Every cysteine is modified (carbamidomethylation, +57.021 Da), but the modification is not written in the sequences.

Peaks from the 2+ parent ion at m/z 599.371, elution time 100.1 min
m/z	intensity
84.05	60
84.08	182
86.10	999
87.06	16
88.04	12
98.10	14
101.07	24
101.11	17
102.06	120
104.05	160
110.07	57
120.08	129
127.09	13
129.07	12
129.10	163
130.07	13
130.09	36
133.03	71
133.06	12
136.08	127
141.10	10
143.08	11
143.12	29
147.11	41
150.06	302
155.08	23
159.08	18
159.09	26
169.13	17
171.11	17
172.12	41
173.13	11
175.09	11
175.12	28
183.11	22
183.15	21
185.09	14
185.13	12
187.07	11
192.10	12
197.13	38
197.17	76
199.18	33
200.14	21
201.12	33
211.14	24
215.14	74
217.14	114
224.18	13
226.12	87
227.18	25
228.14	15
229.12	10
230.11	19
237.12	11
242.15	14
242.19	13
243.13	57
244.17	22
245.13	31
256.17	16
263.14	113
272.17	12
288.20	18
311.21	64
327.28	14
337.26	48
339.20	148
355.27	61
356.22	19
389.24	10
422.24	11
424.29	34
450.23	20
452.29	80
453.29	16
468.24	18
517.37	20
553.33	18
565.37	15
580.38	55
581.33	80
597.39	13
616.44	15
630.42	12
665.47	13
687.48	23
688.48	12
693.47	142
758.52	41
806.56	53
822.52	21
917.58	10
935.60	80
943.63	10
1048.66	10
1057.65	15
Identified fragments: 150.06 [y1 +M] | 263.14 [y2 +L] | 242.19 [b2 +KL] | 355.27 [b3 +L] | 580.38 [b6 +PGA] | 693.47 [b7 +L] | 806.56 [b8 +I] | 935.60 [b9 +E] | 245.13 [y2-H2O] | 224.18 [b2-H2O] | 337.26 [b3-H2O] | 101.11 [a1] | 327.28 [a3] | 665.47 [a7] | 101.07 [int(GA-CO)] | 127.09 [int(PG-CO)] | 129.07 [int(GA)] | 155.08 [int(PG)] | 183.15 [int(LP-CO)] | 185.13 [int(AL)] | 199.18 [int(LL-CO)] | 211.14 [int(LP)] | 215.14 [int(IE-CO)] | 226.12 [int(PGA)] | 227.18 [int(LL)] | 242.15 [int(GAL)] | 243.13 [int(IE)] | 339.20 [int(LPGA)] | 356.22 [int(LIE)] | 452.29 [int(PGALI)] | 84.05 [immonium E-H2O] | 84.08 [immonium K-NH3] | 86.10 [immonium L/I] | 102.06 [immonium E] | 104.05 [immonium M]
Candidate: KLLPGALIELM
Confidence: confident
Chemical formula: C56H100N12O14S
Calculated monoisotopic mass: 1196.7203 Da
Share of listed intensity explained: 63%
Bonds covered: 7 of 10
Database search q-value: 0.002
Precursor neutral mass: 1196.727 Da
Specificity: one end was not made by the enzyme
Residues whose order the peaks leave open: K1-L2, P4-A6

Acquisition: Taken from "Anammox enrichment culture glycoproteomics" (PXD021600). Species in the dataset: Candidatus Kuenenia stuttgartensis and Candidatus Brocadia sapporoensis. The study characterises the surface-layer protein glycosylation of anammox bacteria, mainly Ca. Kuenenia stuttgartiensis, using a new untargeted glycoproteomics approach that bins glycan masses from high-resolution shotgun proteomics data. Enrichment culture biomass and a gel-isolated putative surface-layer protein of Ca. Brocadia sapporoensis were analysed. The sample: material: enrichment culture biomass. Enzyme: trypsin. MS2 spectra: HCD, acquired on Q Exactive.